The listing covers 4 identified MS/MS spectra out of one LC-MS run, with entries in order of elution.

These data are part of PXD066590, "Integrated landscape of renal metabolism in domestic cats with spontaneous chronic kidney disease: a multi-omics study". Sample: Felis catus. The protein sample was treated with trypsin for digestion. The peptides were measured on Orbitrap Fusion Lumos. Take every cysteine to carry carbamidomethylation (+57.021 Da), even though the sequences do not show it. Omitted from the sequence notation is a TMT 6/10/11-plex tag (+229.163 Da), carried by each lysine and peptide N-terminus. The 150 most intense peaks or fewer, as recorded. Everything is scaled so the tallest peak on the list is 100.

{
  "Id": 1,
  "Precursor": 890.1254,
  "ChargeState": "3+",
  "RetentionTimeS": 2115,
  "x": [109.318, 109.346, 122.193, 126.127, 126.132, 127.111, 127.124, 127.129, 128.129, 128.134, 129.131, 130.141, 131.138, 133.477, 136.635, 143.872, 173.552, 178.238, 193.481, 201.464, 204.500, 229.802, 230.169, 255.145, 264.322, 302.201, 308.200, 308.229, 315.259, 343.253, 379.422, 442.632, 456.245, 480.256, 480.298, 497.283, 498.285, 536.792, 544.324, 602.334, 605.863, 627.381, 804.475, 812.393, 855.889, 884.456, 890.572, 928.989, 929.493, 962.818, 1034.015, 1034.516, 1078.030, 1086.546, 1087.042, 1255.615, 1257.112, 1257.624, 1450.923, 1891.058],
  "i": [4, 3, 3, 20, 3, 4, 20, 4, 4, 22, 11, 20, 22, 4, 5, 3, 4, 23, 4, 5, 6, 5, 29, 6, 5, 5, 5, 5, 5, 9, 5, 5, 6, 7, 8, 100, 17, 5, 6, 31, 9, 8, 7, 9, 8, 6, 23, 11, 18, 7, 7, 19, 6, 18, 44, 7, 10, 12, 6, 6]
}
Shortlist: {"LSGDKPPGATGSSQDAEDPAGPR": "90%"}
Mods: only the fixed ones | Precursor error: +1.4 ppm | Residues whose order the peaks leave open: S2-D4, P6-G8, A9-D15, A16-D18, P19-R23
Assignments: reporter 126.127, reporter 126.132, reporter 127.124, reporter 127.129, reporter 128.129, reporter 128.134, reporter 129.131, reporter 130.141, reporter 131.138, intact tag 230.169, y2-17 255.145, a1 315.259, b1 343.253, y5-17 480.256, b5^2 480.298, y5 497.283, y5+i 498.285, b4 602.334, b8^2 605.863, y8 812.393, p-17^3 884.456, b15^2 928.989, b15^2+i 929.493, y19^2 1034.015, b18-17^2 1078.030, b18^2 1086.546, b18^2+i 1087.042

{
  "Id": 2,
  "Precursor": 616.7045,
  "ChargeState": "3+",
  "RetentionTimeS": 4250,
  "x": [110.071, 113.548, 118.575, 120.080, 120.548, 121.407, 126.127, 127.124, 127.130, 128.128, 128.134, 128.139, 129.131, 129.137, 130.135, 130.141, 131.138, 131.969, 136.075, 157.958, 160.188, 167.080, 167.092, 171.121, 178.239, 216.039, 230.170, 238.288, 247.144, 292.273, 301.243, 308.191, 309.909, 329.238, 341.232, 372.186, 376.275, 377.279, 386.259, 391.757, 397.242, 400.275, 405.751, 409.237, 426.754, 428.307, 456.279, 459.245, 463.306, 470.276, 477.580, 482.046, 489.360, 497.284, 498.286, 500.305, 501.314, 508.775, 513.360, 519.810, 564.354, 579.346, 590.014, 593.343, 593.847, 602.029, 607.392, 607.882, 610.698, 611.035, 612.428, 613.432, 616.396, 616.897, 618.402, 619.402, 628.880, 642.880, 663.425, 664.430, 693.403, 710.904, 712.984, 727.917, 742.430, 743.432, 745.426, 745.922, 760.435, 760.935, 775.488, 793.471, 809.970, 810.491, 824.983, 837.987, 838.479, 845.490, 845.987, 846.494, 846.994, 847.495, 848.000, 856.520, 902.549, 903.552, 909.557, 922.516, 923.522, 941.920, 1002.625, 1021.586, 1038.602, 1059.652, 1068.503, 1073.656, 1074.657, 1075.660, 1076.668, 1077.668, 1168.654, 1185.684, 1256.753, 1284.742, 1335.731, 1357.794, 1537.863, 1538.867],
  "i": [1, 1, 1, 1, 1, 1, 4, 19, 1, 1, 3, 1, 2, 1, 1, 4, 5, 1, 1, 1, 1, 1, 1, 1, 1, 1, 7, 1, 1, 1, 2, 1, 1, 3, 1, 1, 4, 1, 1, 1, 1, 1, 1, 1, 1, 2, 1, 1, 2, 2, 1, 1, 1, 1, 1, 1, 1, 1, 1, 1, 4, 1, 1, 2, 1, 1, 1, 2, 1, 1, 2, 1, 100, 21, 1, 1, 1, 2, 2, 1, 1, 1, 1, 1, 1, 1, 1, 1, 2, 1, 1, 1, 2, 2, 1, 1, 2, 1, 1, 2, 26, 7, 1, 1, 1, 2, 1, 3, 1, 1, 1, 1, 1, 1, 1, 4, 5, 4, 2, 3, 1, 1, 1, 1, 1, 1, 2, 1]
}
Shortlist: {"VVPREEVFVTSK": "99%"}
Mods: only the fixed ones | Precursor error: -0.3 ppm | Residues whose order the peaks leave open: P3-R4
Assignments: imm F 120.080, reporter 126.127, reporter 127.124, reporter 127.130, reporter 128.128, reporter 128.134, reporter 128.139, reporter 129.131, reporter 129.137, reporter 130.135, reporter 130.141, reporter 131.138, intact tag 230.170, a1 301.243, b1 329.238, b4^2 341.232, y1 376.275, y1+i 377.279, b5-17^2 397.242, b5^2 405.751, b2 428.307, y2 463.306, b6^2 470.276, b7^2 519.810, y3 564.354, b8^2 593.343, b8^2+i 593.847, p-18^3 610.698, p-18^3+i 611.035, b9^2 642.880, y4 663.425, y4+i 664.430, b10^2 693.403, y10^2 710.904, b11-18^2 727.917, y11^2 760.435, y11^2+i 760.935, b5-17 793.471, b5 810.491, y6 909.557, b6-17 922.516, b6-17+i 923.522, b7-17 1021.586, b7 1038.602, b8-17 1168.654, b8 1185.684, a9 1256.753, b9 1284.742
Further peaks fit a co-eluting peptide: VGNIEIK (2+), giving b2 386.259, y2 489.360, b3 500.305, y3 618.402, b5 742.430, y6 902.549

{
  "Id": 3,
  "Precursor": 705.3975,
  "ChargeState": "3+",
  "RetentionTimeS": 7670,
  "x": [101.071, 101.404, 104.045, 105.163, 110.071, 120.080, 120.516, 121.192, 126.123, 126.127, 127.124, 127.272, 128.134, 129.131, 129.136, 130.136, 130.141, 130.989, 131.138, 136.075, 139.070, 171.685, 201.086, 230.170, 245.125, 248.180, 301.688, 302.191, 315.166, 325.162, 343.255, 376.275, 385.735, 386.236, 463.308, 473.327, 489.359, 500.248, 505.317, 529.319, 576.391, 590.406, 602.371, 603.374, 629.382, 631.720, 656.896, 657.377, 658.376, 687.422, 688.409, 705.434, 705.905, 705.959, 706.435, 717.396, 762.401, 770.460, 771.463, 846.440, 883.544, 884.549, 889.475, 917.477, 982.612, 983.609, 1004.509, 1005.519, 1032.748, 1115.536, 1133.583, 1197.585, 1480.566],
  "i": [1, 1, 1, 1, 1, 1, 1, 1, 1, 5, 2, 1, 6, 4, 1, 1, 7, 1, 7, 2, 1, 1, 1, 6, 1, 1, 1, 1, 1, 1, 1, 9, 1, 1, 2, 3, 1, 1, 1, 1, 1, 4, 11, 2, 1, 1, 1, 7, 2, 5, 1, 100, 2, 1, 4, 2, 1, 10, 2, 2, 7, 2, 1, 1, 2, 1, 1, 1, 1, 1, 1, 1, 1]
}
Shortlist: {"EIGQLIVQSAEDPEK": "98%"}
Mods: only the fixed ones | Precursor error: +1.6 ppm | Residues whose order the peaks leave open: E1-G3
Assignments: imm Q 101.071, reporter 126.123, reporter 126.127, reporter 127.124, reporter 128.134, reporter 129.131, reporter 129.136, reporter 130.136, reporter 130.141, reporter 131.138, internal AE 201.086, intact tag 230.170, y3^2 301.688, y3^2+i 302.191, internal VQS 315.166, y1 376.275, y2 505.317, b3 529.319, y3 602.371, y3+i 603.374, a4 629.382, b4 657.377, b4+i 658.376, y4 717.396, b5 770.460, b5+i 771.463, y5 846.440, b6 883.544, b6+i 884.549, y6 917.477, b7 982.612, b7+i 983.609, y7 1004.509, y7+i 1005.519, y8-17 1115.536

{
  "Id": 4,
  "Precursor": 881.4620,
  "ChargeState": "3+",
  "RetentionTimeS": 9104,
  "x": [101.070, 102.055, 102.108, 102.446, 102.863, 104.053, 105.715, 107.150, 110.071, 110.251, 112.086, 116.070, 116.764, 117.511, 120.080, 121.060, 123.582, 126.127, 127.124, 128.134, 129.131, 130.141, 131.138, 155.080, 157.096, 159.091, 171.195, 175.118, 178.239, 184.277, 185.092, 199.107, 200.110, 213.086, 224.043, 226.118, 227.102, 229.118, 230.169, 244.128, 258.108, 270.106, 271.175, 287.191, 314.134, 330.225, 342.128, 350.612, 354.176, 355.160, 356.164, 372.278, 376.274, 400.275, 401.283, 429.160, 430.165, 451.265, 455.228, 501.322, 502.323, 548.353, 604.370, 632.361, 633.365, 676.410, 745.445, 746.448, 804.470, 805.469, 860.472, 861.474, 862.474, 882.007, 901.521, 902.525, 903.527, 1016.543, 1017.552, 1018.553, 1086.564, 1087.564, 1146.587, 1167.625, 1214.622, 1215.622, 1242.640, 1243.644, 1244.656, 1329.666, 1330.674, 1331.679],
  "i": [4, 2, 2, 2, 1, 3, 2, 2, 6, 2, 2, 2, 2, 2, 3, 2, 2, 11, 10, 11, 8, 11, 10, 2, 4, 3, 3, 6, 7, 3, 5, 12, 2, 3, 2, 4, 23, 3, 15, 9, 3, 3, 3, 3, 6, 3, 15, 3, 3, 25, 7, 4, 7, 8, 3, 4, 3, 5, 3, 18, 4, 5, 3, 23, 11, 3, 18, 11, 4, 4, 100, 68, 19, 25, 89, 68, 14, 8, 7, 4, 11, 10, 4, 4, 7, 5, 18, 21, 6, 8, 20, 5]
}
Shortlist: {"GLTMLDPEQVSPEDPGAQFLIR": "99%"}
Mods: only the fixed ones | Precursor error: +0.7 ppm | Residues whose order the peaks leave open: P7-E8, P12-E13, G16-A17, F19-I21
Assignments: imm Q 101.070, imm E 102.055, imm M 104.053, imm R-17 112.086, imm F 120.080, reporter 126.127, reporter 127.124, reporter 128.134, reporter 129.131, reporter 130.141, reporter 131.138, internal PG 155.080, internal SP-28 157.096, y1 175.118, internal SP 185.092, internal PE-28 199.107, internal PE-28+i 200.110, internal DP 213.086, internal PGA 226.118, internal PE 227.102, internal LD 229.118, intact tag 230.169, internal EQ 258.108, internal DPG 270.106, y2-17 271.175, b1 287.191, internal SPE 314.134, internal DPE 342.128, internal PGAQ 354.176, internal PEQ 355.160, internal PEQ+i 356.164, a2 372.278, b2 400.275, internal SPED 429.160, y8^2 451.265, b3 501.322, b3+i 502.323, y4 548.353, a4 604.370, b4 632.361, b4+i 633.365, y5 676.410, b5 745.445, b5+i 746.448, y7 804.470, b6 860.472, b6+i 861.474, b6+2i 862.474, y8 901.521, y8+i 902.525, y8+2i 903.527, y9 1016.543, y9+i 1017.552, y9+2i 1018.553, b8 1086.564, b8+i 1087.564, b9 1214.622, b9+i 1215.622, y11 1242.640, y11+i 1243.644, y11+2i 1244.656, y12 1329.666